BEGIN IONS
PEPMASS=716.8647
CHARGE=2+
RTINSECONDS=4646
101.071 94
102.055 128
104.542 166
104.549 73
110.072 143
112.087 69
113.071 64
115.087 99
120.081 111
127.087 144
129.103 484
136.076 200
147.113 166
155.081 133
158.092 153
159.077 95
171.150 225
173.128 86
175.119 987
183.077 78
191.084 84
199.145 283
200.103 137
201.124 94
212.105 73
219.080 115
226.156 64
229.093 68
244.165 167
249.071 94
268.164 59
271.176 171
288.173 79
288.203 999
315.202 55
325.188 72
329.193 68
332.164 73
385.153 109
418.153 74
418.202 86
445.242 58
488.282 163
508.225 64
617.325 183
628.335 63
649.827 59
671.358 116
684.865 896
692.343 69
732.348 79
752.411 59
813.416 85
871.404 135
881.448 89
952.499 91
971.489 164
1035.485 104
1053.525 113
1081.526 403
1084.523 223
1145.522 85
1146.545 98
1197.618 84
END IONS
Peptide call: M[Oxidation]ALGGVRDEAEIR
Est. probability: 99%
Not ruled out: nothing close
Monoisotopic mass: 1431.7140 Da
Mass error: +0.6 ppm
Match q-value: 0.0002
Protein's organism: Bordetella bronchiseptica
Peaks accounted for: [(102.055, "imm. E"), (112.087, "imm. R-NH3"), (155.081, "b2-CH4SO"), (158.092, "y1-NH3"), (175.119, "y1"), (191.084, "a2"), (219.080, "b2"), (268.164, "b3-CH4SO"), (271.176, "y2-NH3"), (288.203, "y2"), (325.188, "b4-CH4SO"), (332.164, "b3"), (488.282, "y4"), (617.325, "y5"), (684.865, "precursor-CH4SO++"), (732.348, "y6"), (881.448, "b9-CH4SO"), (1081.526, "b11-CH4SO"), (1145.522, "b11"), (1197.618, "y11-NH3")]

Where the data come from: The sample under study is from Bordetella bronchiseptica. Experimental condition: material: cells; medium: Stainer-Scholte medium. Protease: trypsin. MS used: Q Exactive.